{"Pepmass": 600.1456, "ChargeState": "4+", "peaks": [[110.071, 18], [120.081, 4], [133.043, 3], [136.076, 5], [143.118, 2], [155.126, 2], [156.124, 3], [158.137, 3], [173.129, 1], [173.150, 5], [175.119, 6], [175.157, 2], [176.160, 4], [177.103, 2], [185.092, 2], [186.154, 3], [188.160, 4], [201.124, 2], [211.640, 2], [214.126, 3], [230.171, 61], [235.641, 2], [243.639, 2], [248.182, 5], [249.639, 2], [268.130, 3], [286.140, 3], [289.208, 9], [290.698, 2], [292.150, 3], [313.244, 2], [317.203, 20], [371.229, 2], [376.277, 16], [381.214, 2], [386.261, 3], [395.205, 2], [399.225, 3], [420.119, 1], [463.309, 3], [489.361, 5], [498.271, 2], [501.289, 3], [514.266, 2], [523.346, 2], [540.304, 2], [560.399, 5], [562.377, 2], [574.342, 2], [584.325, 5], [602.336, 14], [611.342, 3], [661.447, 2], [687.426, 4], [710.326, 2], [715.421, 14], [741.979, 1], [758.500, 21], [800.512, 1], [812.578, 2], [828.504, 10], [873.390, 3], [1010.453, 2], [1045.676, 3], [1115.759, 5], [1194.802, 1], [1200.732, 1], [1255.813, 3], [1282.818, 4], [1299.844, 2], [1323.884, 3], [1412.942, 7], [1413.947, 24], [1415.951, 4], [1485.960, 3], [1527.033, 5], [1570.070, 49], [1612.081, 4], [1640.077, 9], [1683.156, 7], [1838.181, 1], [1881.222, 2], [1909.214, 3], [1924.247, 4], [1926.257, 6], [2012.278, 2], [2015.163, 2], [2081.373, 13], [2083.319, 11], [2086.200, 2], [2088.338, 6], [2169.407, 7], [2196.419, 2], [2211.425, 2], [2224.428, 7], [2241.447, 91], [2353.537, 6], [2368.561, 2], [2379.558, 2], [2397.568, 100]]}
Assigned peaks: 376.277 (y1), 489.361 (y2), 560.399 (y3), 661.447 (y4), 758.500 (y5), 1115.759 (y6), 1570.070 (y8), 1683.156 (y9), 2081.373 (y13), 317.203 (b1), 501.289 (b3), 602.336 (b4), 715.421 (b5), 828.504 (b6), 1282.818 (b8), 1640.077 (b9), 1838.181 (b11), 1909.214 (b12), 584.325 (b4-H2O), 289.208 (a1), 386.261 (a2), 574.342 (a4), 687.426 (a5), 800.512 (a6), 1612.081 (a9), 1881.222 (a12), 2397.568 (prec), 268.130 (int PST-H2O), 286.140 (int PST), 399.225 (int PSTL), 812.578 (int PK[TMT6plex]K[TMT6plex]), 230.171 (cleaved tag)
Interpretation: [TMT6plex]-SPSTLLPK[TMT6plex]K[TMT6plex]PTAIK[TMT6plex] (prob. 99%)
Modified residues: a TMT 6/10/11-plex tag on the N-terminus, a TMT 6/10/11-plex tag on K8, a TMT 6/10/11-plex tag on K9 and a TMT 6/10/11-plex tag on K14
Precursor mass error: -0.4 ppm
Cleavages seen: 11 of 13
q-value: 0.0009
Protein match: Microtubule-associated protein 4 (MAP4, P27816)
Location: 825-838
Protein's organism: Homo sapiens

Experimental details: Sample source (organism): Homo sapiens. Experimental condition: strain: iPSC line with NKX2-1 GFP and SFTPC tdTomato reporters; material: iPSC-derived alveolar epithelial type 2 cells; genotype: doxycycline-inducible KRAS G12D in AAVS1; extract: whole proteome; tmt mix: doxycycline vs vehicle. Protease: trypsin. These spectra were measured on Q Exactive HF-X. The peak lists were processed by MaxQuant, which moves fragments of known charge to their 1+ m/z.